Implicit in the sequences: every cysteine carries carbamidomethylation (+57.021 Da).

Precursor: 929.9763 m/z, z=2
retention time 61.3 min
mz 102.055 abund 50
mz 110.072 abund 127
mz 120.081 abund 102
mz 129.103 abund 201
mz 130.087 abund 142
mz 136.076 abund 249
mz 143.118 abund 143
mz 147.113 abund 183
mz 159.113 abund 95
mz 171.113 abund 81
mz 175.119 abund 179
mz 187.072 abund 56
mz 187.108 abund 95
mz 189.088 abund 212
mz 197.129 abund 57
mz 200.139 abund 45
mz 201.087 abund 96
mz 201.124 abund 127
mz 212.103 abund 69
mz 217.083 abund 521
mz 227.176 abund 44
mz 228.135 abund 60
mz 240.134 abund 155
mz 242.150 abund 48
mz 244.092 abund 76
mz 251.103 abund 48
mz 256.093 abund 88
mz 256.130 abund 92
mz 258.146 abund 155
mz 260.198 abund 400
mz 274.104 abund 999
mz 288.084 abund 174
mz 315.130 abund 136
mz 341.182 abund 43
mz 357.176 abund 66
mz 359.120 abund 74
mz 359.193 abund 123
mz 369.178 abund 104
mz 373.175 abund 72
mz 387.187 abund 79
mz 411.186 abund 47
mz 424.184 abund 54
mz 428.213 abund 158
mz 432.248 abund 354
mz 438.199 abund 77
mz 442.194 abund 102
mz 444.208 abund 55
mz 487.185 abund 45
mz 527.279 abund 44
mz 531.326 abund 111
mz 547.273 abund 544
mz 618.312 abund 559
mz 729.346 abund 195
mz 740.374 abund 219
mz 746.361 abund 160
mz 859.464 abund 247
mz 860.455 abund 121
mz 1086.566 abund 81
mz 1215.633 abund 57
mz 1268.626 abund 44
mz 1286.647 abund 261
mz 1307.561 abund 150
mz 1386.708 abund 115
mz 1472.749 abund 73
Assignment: SEGLSVAENILQAN(deam)GDIK - very high, 99%
Mass error: +3.3 ppm; Matched intensity: 78%; Backbone bonds with an ion: 13 of 17; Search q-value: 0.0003; Residues the ladder does not order: S1-E2, S5-V6, N9-I10, G15-D16
Interpreted peaks: 102.055 is imm. E; 129.103 is y1-H2O; 130.087 is y1-NH3; 143.118 is int(GL-CO); 147.113 is y1; 159.113 is int(SV-CO); 171.113 is int(GL); 187.072 is int(EG); 187.108 is int(SV); 189.088 is a2; 200.139 is int(NI-CO); 201.087 is int(AE); 201.124 is int(LS); 217.083 is b2; 227.176 is int(IL); 228.135 is int(NI); 240.134 is int(GLS-H2O); 242.150 is int(LQ); 244.092 is int(EN); 256.093 is b3-H2O; 258.146 is int(GLS); 260.198 is y2; 274.104 is b3; 288.084 is int(N(deam)GD); 315.130 is int(AEN); 357.176 is int(ENI); 359.120 is int(AN(deam)GD); 359.193 is a4; 369.178 is b4-H2O; 387.187 is b4; 428.213 is int(AENI); 432.248 is y4; 547.273 is y5; 618.312 is y6; 729.346 is y7-NH3; 746.361 is y7; 859.464 is y8; 1086.566 is y10; 1215.633 is y11; 1268.626 is y12-H2O; 1286.647 is y12; 1472.749 is y14

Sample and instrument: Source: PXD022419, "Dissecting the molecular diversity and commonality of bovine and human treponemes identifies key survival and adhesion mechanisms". Conditions of this sample: material: cell pellet. Protease used: trypsin. MS instrument: Q Exactive.